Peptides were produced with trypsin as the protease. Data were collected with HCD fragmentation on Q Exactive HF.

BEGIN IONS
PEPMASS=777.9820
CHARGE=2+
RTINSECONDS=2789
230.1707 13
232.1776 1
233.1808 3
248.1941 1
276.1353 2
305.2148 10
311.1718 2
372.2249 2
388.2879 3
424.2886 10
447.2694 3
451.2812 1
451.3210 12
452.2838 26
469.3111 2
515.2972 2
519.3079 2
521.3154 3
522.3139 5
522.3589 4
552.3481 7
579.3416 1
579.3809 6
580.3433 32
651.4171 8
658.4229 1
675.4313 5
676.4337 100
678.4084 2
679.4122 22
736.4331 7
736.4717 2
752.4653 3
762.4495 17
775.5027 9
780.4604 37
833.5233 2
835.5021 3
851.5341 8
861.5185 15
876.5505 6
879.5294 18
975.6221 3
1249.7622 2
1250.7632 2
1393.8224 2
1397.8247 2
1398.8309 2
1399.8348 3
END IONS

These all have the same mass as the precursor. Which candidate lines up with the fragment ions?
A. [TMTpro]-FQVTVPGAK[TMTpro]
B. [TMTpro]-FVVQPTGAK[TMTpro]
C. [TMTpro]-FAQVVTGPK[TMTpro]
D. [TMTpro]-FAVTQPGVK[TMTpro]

Option A: [TMTpro]-FQVTVPGAK[TMTpro].

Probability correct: 99%
Annotation: 676.4337 y4, 780.4604 b4, 580.3433 b2, 452.2838 b1, 679.4122 b3, 879.5294 b5, 762.4495 b4-H2O, 861.5185 b5-H2O, 451.3210 y1, 305.2148 cleaved tag, 424.2886 a1, 775.5027 y5, 851.5341 a5, 651.4171 a3, 552.3481 y8++, 579.3809 y3, 876.5505 y6, 522.3589 y2, 752.4653 a4, 975.6221 y7, 658.4229 y4-H2O